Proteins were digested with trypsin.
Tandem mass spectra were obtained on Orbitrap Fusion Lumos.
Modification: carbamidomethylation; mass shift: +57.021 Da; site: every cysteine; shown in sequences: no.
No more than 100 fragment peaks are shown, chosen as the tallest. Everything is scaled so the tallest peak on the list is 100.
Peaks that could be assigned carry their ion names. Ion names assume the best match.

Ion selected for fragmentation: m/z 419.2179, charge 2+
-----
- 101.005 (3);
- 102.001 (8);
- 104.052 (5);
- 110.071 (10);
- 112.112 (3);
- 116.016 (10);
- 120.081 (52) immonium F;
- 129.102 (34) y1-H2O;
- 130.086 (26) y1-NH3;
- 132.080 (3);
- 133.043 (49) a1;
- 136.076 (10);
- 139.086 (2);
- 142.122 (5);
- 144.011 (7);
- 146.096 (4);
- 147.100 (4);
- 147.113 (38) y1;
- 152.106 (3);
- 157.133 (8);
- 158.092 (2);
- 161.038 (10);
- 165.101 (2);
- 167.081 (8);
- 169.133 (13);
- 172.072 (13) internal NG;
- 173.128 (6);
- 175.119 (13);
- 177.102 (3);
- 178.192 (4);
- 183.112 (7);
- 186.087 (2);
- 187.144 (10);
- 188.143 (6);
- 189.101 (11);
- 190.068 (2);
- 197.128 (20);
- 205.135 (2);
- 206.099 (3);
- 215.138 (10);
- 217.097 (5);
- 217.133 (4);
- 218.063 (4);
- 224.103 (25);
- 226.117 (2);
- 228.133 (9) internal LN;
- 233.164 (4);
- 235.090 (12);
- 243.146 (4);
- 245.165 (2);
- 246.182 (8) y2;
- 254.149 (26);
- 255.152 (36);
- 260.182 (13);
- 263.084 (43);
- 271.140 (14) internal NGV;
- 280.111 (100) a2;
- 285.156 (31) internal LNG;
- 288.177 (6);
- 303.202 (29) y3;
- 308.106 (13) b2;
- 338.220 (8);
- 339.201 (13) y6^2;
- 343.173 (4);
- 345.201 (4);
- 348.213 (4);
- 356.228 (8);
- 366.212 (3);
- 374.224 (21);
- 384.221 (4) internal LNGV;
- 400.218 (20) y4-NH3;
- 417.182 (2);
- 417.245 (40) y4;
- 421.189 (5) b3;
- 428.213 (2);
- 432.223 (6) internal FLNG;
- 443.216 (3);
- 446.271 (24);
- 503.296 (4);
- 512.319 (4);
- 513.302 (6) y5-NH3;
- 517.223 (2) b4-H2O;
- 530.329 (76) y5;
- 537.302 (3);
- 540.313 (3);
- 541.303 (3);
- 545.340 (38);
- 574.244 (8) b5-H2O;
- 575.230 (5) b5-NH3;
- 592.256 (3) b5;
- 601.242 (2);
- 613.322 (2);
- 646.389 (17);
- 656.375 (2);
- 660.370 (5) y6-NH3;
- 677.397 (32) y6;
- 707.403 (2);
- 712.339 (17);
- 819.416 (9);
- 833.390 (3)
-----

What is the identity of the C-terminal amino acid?
K, lysine.

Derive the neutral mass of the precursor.
836.421 Da [(m/z − 1.00728) × 2].

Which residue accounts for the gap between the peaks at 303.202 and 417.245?
Gap: 114.043 | Match: asparagine (N) | Residue mass: 114.043

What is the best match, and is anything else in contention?
CFLNGVK (99%)

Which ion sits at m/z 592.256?
It is b5 at m/z 592.256: the first 5 residues (CFLNG), charge 1+.

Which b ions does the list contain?
b2, b3 and b5.

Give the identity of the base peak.
Peak at m/z 280.111, assigned a2: the first 2 residues (CF), charge 1+, minus CO.